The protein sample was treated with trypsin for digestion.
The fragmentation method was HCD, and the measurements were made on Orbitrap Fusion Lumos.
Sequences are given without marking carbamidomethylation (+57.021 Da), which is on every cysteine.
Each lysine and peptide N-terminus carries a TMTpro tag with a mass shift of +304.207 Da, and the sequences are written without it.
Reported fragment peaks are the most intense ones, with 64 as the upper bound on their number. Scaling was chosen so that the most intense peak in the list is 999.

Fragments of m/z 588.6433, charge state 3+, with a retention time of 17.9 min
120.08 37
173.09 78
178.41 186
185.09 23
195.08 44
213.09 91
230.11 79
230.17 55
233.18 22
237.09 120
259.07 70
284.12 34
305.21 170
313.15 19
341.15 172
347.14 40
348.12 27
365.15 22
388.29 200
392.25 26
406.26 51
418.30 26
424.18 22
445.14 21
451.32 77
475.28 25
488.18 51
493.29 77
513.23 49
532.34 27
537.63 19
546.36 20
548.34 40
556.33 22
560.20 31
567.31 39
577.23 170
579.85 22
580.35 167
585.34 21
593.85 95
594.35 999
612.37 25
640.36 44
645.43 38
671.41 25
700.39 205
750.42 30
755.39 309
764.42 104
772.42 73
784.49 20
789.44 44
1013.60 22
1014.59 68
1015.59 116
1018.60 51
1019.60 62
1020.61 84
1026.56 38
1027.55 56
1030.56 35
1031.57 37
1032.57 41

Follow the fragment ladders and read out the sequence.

In neutral form, the 3+ precursor at m/z 588.6433 has a mass of 1762.908 Da.

For the y series, read from the C-terminus and start from water plus a proton (19.018):
y2 237.09: +218.07 = a gap that fits A + M(+15.99), or M + S (order open)
y3 365.15: +128.06 = Q
y5 577.23: +212.08 = a gap that fits D + P (order open)
The gap from the last y ion to the whole peptide (MH+) is 1186.69, which corresponds to a gap that this step does not resolve

Take a proton (1.007) as the start and read the b series from the N-terminus:
b1 406.26: +405.25 = T with the terminal +304.21
b2 493.29: +87.03 = S
b3 640.36: +147.07 = F
b4 755.39: +115.03 = D

From b 755.39, y 577.23 and the neutral mass: 432.30 = K(+304.21)

Result: TSFDK[212.08]Q[218.07], incomplete where a mass is shown.

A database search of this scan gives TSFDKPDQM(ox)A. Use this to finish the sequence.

212.08: PD, 212.080 by calculation
218.07: M(ox)A, 218.073 by calculation
The peptide's calculated mass is 1762.906 Da.

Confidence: 99%
Peak assignments: 237.09 [y2+], 365.15 [y3+], 577.23 [y5+], 406.26 [b1+], 493.29 [b2+], 640.36 [b3+], 755.39 [b4+], 594.35 [b5++], 700.39 [b7++], 764.42 [b8++], 173.09 [y2-CH4SO+], 347.14 [y3-H2O+], 348.12 [y3-NH3+], 513.23 [y5-CH4SO+], 560.20 [y5-NH3+], 475.28 [b2-H2O+], 585.34 [b5-H2O++], 612.37 [a3+], 567.31 [p-CH4SO+++], 185.09 [int(PD-CO)], 213.09 [int(PD)], 341.15 [int(PDQ)], 488.18 [int(PDQM(ox))], 548.34 [int(DK)], 120.08 [immonium F], 305.21 [whole tag]